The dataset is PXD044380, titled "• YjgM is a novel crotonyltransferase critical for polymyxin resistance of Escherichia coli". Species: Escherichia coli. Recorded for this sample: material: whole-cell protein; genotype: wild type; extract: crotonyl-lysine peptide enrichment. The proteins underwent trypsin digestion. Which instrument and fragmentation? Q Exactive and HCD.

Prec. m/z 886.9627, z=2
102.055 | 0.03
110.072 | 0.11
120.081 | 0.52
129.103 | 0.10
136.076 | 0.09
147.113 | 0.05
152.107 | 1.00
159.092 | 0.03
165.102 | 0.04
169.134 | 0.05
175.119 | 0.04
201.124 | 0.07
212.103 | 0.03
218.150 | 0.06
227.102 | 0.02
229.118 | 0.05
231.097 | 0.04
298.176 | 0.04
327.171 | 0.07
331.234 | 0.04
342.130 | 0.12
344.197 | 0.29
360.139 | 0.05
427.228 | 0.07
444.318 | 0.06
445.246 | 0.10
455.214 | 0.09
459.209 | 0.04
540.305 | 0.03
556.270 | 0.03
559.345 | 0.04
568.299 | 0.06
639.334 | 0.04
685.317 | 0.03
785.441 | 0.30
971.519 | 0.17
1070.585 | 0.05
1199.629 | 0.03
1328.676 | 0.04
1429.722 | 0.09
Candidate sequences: {"FK[Crotonyl]TEEVWPEDLLAK": 0.99}
Elemental formula: C84H125N17O25
Share of listed intensity explained: 65%
Cleavages seen: 11 of 13
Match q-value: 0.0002
Protein's organism: Escherichia coli
Fragment assignments: 147.11 [y1]; 218.15 [y2]; 331.23 [y3]; 444.32 [y4]; 559.35 [y5]; 785.44 [y7]; 971.52 [y8]; 1070.59 [y9]; 1199.63 [y10]; 1328.68 [y11]; 1429.72 [y12]; 344.20 [b2]; 445.25 [b3]; 129.10 [y1-H2O]; 201.12 [y2-NH3]; 327.17 [b2-NH3]; 685.32 [b5-H2O]; 227.10 [PE internal]; 229.12 [EV internal]; 231.10 [TE internal]; 298.18 [K[Crotonyl]T internal]; 342.13 [PED internal]; 360.14 [TEE internal]; 455.21 [PEDL internal]; 459.21 [TEEV internal]; 568.30 [PEDLL internal]; 639.33 [PEDLLA internal]; 102.06 [immonium E]; 120.08 [immonium F]; 159.09 [immonium W]